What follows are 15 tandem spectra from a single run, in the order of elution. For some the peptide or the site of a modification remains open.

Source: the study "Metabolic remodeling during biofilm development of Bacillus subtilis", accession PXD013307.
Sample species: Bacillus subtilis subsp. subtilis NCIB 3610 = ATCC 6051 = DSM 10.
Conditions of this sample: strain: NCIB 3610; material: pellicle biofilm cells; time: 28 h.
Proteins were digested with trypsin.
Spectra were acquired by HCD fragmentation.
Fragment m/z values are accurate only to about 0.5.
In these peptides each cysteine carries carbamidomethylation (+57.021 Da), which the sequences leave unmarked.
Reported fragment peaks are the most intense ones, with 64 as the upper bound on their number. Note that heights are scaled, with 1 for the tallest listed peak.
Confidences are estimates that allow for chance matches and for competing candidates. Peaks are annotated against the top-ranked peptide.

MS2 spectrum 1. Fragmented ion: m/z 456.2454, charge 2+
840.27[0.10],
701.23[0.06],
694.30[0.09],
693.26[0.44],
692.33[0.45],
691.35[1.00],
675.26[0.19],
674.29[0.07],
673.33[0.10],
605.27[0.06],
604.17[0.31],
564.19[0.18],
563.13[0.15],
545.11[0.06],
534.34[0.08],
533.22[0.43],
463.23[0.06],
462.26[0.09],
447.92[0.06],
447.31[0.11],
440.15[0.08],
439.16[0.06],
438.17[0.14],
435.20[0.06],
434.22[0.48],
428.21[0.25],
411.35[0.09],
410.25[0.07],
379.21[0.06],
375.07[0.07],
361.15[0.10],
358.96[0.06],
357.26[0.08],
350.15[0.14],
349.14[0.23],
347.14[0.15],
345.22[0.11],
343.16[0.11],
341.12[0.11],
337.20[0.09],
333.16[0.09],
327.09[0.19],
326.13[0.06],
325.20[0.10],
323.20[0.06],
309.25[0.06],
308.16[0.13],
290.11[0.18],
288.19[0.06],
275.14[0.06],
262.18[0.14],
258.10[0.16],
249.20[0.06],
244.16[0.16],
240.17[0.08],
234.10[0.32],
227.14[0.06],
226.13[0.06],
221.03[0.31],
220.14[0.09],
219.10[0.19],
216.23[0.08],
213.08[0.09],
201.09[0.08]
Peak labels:
221.03  b2
234.10  y2
290.11  b3-H2O
308.16  b3
347.14  y3
361.15  b4-H2O
379.21  b4
434.22  y4
435.20  y4 13C
447.31  precursor-H2O²⁺
533.22  y5
534.34  y5 13C
604.17  y6
605.27  y6 13C
673.33  y7-H2O
691.35  y7
692.33  y7 13C
ID: GYSAVSLSK (0.99)
Modified residues: none
Observed mass: 910.476 Da

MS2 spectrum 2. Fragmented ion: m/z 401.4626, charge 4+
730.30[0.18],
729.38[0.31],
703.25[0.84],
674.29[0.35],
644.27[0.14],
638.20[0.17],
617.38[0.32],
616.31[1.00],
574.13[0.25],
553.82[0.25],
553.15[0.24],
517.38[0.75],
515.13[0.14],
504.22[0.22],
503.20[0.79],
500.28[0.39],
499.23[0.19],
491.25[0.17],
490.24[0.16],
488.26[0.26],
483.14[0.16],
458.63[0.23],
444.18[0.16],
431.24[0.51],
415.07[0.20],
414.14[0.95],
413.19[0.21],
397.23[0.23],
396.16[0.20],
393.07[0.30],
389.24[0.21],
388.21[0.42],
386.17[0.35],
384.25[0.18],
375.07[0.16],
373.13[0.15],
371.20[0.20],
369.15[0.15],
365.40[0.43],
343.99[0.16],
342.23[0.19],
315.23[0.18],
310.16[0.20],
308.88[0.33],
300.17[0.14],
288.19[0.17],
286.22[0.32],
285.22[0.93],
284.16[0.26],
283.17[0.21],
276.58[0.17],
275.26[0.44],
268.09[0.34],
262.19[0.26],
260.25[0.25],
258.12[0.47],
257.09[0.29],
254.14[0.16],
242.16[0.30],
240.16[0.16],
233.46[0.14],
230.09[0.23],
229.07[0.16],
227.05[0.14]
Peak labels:
257.09  a2 or y2-H2O
275.26  y2
285.22  b2
365.40  y6²⁺
371.20  y3-NH3
386.17  a3
388.21  y3
396.16  b3-H2O
414.14  b3
415.07  b3 13C
503.20  y4
504.22  y4 13C
515.13  y9²⁺
574.13  b4
616.31  y5
617.38  y5 13C
729.38  y6
730.30  y6 13C
ID: RQECNDALLDLKK (0.99)
Modified residues: only the fixed ones
Observed mass: 1601.821 Da

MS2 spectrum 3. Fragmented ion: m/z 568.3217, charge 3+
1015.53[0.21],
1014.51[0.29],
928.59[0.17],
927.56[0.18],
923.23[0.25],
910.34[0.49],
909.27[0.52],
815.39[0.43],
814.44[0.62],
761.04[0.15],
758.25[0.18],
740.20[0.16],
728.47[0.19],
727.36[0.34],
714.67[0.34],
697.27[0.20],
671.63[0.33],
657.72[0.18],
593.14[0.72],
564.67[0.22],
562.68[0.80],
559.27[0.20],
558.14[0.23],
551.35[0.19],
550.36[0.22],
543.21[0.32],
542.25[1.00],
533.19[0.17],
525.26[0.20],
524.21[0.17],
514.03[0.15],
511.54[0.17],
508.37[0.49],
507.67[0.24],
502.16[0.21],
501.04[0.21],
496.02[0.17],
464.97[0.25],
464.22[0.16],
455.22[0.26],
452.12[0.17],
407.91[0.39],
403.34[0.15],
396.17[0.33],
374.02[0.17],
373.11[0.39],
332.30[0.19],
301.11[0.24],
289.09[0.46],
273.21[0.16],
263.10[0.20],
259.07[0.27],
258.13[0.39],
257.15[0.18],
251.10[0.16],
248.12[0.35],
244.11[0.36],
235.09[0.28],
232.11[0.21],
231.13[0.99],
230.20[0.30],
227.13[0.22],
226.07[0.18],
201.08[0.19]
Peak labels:
248.12  a2
257.15  y2-H2O
332.30  y3
407.91  y8²⁺
464.22  y9²⁺
501.04  b4-H2O
502.16  b4-NH3
507.67  y10²⁺
524.21  y5-H2O
525.26  y5-NH3
542.25  y5
543.21  y5 13C
558.14  b5-H2O
564.67  y11²⁺
593.14  y12²⁺
657.72  y13²⁺
714.67  y14²⁺ or b14²⁺
727.36  y7
728.47  y7 13C
758.25  b7-H2O
814.44  y8
927.56  y9
1014.51  y10
1015.53  y10 13C
ID: QFNEGLSLSGKPLGKK (0.99)
Modified residues: none
Observed mass: 1701.943 Da

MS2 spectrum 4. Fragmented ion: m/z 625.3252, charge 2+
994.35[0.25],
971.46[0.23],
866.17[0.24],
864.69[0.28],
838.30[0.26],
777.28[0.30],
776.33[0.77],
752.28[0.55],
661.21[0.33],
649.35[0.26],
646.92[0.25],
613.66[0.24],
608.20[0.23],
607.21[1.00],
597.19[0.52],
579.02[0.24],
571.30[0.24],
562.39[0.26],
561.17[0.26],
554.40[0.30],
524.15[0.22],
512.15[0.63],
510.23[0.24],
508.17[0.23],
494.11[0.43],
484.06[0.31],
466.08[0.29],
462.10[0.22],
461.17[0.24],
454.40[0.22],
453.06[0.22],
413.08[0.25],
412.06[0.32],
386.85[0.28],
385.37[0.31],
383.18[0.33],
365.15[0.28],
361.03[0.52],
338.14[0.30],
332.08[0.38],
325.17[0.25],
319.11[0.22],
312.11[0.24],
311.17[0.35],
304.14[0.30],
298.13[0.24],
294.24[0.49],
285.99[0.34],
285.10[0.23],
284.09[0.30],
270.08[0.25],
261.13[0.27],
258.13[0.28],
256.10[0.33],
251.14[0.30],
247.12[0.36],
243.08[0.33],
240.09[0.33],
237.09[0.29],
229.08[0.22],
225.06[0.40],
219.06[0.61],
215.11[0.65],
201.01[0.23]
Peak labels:
256.10  b3
332.08  y3
461.17  y4
554.40  y9²⁺
661.21  b6
752.28  y6
994.35  y8
ID: AALELYQEGQK (0.90)
Modified residues: none
Observed mass: 1248.636 Da

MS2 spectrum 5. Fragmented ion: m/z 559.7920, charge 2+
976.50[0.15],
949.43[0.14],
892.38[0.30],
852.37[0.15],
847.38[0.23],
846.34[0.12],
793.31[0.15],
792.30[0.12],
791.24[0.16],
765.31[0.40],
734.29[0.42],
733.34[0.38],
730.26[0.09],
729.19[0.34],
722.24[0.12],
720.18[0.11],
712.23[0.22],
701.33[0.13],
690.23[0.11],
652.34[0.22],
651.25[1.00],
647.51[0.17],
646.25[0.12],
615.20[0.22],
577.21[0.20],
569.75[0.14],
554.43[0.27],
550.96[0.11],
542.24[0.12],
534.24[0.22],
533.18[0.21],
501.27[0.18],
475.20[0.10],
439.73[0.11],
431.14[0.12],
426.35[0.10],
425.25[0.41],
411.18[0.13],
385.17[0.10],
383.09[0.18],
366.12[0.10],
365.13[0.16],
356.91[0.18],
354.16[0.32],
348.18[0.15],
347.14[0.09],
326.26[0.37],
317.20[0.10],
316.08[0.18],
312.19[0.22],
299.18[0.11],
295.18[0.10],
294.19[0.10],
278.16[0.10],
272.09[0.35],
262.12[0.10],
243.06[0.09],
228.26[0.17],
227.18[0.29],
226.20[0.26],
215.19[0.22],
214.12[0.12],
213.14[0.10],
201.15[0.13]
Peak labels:
215.19  b2
294.19  y2
411.18  b4-H2O
542.24  b5
550.96  precursor-H2O²⁺
577.21  y5
690.23  y6
791.24  y7
ID: VDITLGPEM[+15.9949]K (0.90)
Modified residues: oxidation on M9
Observed mass: 1117.569 Da

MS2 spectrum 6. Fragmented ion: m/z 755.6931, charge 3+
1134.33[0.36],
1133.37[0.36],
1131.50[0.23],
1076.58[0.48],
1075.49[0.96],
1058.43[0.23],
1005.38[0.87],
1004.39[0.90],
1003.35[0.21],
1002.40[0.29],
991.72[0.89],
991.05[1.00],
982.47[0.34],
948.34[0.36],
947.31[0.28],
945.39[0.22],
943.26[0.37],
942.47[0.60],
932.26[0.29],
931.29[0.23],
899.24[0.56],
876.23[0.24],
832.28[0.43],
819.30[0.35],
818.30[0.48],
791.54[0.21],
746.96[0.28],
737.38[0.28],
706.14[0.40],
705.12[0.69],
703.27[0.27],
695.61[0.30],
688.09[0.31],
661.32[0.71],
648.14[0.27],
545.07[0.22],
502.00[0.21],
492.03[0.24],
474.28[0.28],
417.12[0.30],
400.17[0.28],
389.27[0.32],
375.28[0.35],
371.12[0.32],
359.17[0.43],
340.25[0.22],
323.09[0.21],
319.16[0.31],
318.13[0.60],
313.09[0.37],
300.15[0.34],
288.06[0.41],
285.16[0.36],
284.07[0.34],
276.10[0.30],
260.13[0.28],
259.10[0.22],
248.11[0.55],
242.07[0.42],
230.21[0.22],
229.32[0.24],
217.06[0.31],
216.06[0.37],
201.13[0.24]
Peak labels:
285.16  y2-H2O
417.12  b4
474.28  y4
695.61  y12²⁺
832.28  y15²⁺
876.23  b9
932.26  y8
ID: ESISEGSDAPNFVLEDTNGKR (0.90)
Modified residues: none
Observed mass: 2264.057 Da

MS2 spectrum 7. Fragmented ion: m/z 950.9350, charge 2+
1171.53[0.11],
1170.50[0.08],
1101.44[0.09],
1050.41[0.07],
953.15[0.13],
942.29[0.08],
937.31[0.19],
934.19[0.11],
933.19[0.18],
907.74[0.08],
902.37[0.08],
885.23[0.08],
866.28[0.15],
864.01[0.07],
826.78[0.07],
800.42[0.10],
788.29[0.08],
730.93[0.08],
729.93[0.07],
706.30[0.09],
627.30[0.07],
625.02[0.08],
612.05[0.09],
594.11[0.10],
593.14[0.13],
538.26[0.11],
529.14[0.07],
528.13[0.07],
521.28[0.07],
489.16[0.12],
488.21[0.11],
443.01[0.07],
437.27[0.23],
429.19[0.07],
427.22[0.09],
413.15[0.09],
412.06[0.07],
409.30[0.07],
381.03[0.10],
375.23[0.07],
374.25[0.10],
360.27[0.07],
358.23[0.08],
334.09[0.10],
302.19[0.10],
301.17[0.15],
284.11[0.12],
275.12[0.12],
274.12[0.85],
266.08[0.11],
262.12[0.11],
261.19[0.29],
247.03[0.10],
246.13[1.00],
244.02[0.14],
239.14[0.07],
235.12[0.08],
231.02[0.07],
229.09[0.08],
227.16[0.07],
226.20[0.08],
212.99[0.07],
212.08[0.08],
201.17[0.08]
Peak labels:
246.13  a2
274.12  b2
409.30  a3
437.27  b3
538.26  b4
593.14  y5
706.30  y6
866.28  y7
937.31  y8
1050.41  y9
ID: CIYTSPEIACIGMTER (0.99)
Modified residues: only the fixed ones
Observed mass: 1899.855 Da

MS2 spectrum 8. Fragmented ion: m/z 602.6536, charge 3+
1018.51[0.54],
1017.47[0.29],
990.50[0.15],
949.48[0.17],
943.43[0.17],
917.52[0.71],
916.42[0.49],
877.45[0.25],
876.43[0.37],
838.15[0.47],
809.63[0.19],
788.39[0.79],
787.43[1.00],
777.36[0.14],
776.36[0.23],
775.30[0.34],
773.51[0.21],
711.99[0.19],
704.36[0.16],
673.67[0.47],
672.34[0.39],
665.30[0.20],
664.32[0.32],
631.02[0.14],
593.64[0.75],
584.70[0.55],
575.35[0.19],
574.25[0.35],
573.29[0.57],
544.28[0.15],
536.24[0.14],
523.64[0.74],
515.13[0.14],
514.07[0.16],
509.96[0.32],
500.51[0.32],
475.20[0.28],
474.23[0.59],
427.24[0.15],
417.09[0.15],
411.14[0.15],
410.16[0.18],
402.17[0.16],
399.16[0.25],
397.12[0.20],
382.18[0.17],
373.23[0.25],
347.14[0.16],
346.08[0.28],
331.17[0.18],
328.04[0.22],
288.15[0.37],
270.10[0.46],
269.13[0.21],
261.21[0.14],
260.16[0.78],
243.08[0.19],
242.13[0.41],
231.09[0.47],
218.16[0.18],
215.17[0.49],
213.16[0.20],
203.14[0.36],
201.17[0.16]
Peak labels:
242.13  b3-H2O
260.16  b3
382.18  b8²⁺
573.29  y10²⁺
673.67  y12²⁺
773.51  y6
809.63  y15²⁺
838.15  y16²⁺
943.43  y8
ID: MGASLSNTTGLLDRLEK (0.90)
Modified residues: none
Observed mass: 1804.939 Da

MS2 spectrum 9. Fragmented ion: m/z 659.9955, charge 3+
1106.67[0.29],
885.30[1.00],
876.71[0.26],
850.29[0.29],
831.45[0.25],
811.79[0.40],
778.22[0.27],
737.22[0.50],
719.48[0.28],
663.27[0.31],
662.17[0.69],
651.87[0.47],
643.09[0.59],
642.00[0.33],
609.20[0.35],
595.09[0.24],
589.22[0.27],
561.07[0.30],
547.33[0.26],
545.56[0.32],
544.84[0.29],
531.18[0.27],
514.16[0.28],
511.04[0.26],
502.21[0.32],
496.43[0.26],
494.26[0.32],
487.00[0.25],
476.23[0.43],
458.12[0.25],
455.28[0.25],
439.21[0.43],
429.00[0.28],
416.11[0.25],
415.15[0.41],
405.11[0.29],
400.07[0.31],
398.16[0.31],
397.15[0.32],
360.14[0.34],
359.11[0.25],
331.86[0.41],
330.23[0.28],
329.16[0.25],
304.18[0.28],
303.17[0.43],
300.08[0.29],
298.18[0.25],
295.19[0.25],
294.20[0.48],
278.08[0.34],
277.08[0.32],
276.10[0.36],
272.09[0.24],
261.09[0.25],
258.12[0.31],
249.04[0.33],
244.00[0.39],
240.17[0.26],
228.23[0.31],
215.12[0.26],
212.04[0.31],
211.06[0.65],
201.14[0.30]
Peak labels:
211.06  b2
276.10  y2-H2O
294.20  y2
330.23  a3
415.15  b4 or b9²⁺
494.26  y4
514.16  b5
ID: PLFGVNGSGMHCNLSLFK (0.60)
Observed mass: 1976.965 Da

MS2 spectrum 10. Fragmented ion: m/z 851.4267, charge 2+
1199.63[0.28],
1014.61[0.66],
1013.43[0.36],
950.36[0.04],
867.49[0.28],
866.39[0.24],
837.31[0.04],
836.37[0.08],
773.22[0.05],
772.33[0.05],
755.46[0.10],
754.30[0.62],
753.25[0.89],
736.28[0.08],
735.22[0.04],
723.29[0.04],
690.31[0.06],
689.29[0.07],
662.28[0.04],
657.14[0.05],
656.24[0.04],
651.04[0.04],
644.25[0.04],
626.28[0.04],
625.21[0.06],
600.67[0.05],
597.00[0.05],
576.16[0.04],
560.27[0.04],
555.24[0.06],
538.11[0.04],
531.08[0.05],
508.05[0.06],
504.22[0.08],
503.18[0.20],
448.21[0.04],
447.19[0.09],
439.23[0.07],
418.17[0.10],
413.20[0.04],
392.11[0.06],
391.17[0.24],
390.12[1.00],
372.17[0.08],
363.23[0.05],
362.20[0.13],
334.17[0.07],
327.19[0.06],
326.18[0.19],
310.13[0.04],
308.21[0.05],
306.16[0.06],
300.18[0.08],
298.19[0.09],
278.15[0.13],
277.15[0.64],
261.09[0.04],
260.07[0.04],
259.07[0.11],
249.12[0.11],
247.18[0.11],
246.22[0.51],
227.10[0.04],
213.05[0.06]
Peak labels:
246.22  y2
249.12  a2
259.07  b2-H2O
277.15  b2
362.20  a3
372.17  b3-H2O
390.12  b3
391.17  b3 13C
418.17  y4
503.18  b4
504.22  b4 13C
538.11  y5-NH3
555.24  y5
656.24  y6
689.29  b5
735.22  y7-H2O
736.28  y7-NH3
753.25  y7
836.37  b6
837.31  b6 13C
866.39  y8
1013.43  y9
1199.63  y10
ID: M[+15.9949]EILWFIPTHGDAR (0.99)
Modified residues: oxidation on M1
Observed mass: 1700.839 Da

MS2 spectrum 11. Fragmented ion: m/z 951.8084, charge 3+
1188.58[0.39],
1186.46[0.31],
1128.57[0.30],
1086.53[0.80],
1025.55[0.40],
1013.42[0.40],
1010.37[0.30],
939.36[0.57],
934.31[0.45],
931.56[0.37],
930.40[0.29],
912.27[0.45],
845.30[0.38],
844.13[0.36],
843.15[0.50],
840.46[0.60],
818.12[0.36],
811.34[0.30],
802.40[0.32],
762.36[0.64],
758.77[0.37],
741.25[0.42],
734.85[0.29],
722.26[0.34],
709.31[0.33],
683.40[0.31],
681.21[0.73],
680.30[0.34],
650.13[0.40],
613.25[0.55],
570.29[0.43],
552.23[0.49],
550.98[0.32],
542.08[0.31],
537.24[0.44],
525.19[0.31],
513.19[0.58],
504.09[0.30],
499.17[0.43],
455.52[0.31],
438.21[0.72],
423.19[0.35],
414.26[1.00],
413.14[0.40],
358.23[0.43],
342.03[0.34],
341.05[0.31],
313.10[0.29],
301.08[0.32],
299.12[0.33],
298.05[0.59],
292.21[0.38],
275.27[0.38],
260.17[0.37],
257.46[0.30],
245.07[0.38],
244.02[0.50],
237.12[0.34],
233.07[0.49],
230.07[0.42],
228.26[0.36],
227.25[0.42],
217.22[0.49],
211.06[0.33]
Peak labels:
227.25  b4²⁺
237.12  b2
260.17  y2
423.19  y3
550.98  b10²⁺
552.23  b5
570.29  y4
680.30  b6
683.40  y5
762.36  y15²⁺ or b15-H2O²⁺
811.34  y7
930.40  b8
ID: HVDTVQYSLGSGSPLAGGDSNGALFYIK (0.90)
Modified residues: none
Observed mass: 2852.403 Da

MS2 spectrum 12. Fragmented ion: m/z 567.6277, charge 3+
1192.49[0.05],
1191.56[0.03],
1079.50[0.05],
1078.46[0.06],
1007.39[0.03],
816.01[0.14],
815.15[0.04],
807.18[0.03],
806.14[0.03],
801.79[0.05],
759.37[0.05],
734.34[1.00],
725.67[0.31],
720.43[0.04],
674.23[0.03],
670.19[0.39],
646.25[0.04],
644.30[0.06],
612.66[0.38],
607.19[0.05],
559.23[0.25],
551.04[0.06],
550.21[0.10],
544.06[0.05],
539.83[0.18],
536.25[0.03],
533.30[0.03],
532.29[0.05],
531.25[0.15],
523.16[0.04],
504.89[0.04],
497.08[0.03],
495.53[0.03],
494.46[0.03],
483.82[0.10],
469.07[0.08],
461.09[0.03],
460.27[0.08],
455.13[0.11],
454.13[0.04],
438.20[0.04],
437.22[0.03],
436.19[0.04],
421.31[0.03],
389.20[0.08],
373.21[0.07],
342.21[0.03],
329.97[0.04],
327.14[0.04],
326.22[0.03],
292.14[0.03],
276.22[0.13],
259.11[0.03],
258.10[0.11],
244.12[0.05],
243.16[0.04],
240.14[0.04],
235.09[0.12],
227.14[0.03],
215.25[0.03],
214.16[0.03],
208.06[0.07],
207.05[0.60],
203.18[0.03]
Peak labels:
207.05  a2
235.09  b2
258.10  y2-H2O
276.22  y2
389.20  y3
460.27  y4
531.25  y5
532.29  y5 13C
607.19  b5-H2O
612.66  y10²⁺
644.30  y6
670.19  y11²⁺
734.34  y12²⁺
ID: AYQDFREFLAALEK (0.99)
Modified residues: none
Observed mass: 1699.861 Da

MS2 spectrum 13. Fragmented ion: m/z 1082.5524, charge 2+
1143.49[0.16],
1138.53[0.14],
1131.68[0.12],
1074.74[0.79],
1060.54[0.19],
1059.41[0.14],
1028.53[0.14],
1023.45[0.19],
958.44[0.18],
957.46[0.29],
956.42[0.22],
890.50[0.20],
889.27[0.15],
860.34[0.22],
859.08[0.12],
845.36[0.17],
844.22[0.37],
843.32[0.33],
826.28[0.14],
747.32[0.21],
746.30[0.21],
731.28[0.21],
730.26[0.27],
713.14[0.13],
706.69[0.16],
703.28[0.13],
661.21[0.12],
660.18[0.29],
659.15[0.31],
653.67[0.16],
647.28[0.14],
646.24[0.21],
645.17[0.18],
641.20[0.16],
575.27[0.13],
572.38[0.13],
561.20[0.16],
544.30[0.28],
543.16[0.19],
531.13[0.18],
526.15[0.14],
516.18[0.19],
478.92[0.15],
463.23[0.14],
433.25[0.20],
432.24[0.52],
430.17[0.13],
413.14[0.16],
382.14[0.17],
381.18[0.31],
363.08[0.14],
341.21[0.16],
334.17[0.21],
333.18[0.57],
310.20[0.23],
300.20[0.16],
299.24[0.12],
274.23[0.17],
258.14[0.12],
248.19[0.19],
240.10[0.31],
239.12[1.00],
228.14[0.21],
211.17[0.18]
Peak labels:
211.17  a2
239.12  b2
258.14  y2-H2O
310.20  b3
333.18  y3
363.08  b4-H2O
381.18  b4
432.24  y4
433.25  y4 13C
516.18  a5
526.15  b5-H2O
531.13  y5
544.30  b5
641.20  b6-H2O
645.17  y6
659.15  b6
730.26  b7
746.30  y7
843.32  b8
956.42  b9
ID: HTAAYDALIADYLTNVVGEK (0.99)
Modified residues: none
Observed mass: 2163.090 Da

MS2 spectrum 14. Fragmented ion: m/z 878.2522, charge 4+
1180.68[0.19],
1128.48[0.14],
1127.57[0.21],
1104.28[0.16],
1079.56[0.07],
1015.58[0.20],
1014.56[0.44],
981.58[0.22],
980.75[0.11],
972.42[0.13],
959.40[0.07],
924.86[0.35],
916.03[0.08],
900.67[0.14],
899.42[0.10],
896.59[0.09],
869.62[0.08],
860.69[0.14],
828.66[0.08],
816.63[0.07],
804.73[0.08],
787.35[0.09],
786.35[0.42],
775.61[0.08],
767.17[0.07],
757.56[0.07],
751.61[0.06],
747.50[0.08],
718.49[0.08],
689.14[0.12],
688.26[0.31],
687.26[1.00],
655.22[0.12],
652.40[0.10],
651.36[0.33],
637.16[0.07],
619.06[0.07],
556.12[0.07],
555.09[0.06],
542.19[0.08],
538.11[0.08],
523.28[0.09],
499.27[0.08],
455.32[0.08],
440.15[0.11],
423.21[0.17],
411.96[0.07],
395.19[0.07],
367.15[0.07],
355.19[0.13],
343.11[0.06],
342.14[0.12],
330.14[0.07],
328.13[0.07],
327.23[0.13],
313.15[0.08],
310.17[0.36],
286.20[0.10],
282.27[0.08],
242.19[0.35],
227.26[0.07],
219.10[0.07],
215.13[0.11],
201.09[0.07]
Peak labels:
242.19  b3
355.19  b4
499.27  b6
556.12  b7
655.22  b8
687.26  y6
688.26  y6 13C
775.61  y14²⁺
786.35  y7 or b9
860.69  y16²⁺ or y25³⁺
899.42  y8
924.86  b21²⁺
959.40  a12
972.42  b22-NH3²⁺ or b22-H2O²⁺
1014.56  y9
1015.58  y9 13C
1079.56  b24²⁺
1127.57  y10
1128.48  y10 13C
ID: AAVLGSGVMGSGIAAHLANIGIPVLLLDIVPNDLTK (0.90)
Modified residues: none
Observed mass: 3508.980 Da

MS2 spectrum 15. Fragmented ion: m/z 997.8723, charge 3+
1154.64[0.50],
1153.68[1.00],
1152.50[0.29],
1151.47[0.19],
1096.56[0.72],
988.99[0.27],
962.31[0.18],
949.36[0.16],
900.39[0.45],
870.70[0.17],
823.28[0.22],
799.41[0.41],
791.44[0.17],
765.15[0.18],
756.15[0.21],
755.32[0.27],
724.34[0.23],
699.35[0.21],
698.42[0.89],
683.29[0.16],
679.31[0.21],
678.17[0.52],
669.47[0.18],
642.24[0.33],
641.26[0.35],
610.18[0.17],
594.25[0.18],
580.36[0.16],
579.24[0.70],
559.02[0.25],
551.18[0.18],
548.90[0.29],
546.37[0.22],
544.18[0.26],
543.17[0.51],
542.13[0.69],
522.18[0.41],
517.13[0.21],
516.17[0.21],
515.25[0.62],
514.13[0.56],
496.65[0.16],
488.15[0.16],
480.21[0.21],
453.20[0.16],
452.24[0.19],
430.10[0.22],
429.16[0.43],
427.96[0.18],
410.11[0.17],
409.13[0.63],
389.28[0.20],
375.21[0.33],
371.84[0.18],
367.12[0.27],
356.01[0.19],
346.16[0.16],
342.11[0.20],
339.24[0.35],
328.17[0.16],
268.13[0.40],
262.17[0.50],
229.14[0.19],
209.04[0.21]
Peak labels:
262.17  y2
375.21  y3
409.13  b4
410.11  b4 13C
488.15  y4
522.18  b5
548.90  y10²⁺
579.24  b6
580.36  b6 13C
678.17  b7
679.31  b7 13C
698.42  y6
699.35  y6 13C
791.44  b8
799.41  y7
870.70  y18²⁺
900.39  y8
1096.56  y10
1153.68  y11
1154.64  y11 13C
ID: [-17.0265]-QSIPLGVIAGFADATGGGGWGPVTTPILLSR (0.99)
Modified residues: cyclisation to pyroglutamate on the N-terminus
Observed mass: 2990.595 Da